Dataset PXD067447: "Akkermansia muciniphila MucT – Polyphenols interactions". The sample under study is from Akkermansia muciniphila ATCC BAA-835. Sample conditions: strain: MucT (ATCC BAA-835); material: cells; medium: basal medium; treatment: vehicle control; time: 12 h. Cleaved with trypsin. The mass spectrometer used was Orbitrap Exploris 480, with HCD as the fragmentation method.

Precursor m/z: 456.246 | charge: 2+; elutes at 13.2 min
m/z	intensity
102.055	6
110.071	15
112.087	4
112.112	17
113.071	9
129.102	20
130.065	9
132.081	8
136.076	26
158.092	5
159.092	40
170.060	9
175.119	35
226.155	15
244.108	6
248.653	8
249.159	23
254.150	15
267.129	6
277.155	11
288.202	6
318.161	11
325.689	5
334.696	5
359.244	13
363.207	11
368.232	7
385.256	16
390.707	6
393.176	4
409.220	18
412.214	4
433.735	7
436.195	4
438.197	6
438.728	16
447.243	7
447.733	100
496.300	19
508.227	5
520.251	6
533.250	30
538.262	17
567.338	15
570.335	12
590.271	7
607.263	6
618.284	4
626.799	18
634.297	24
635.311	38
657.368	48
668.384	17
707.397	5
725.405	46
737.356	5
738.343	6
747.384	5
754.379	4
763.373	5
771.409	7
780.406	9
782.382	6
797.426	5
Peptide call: WGTAHALR
Match probability: 0.99
Mods: none | Molecular formula: C41H62N14O10 | Calculated mass: 910.4773 Da | Explained intensity: 40% | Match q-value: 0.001 | Protein match: Nucleotidyl transferase domain-containing protein (Amuc_0031, B2UL89) | Location: 87-94 | Organism: Akkermansia muciniphila | Measured neutral mass: 910.477 Da
Assigned peaks: 110.071 is imm H, 112.087 is imm R-NH3, 158.092 is y1-NH3+, 159.092 is imm W, 175.119 is y1+, 244.108 is b2+, 248.653 is y4++, 288.202 is y2+, 325.689 is y6-H2O++, 334.696 is y6++, 359.244 is y3+, 363.207 is y7++, 447.243 is p-H2O++, 447.733 is p-NH3++, 496.300 is y4+, 567.338 is y5+, 668.384 is y6+, 707.397 is y7-H2O+, 725.405 is y7+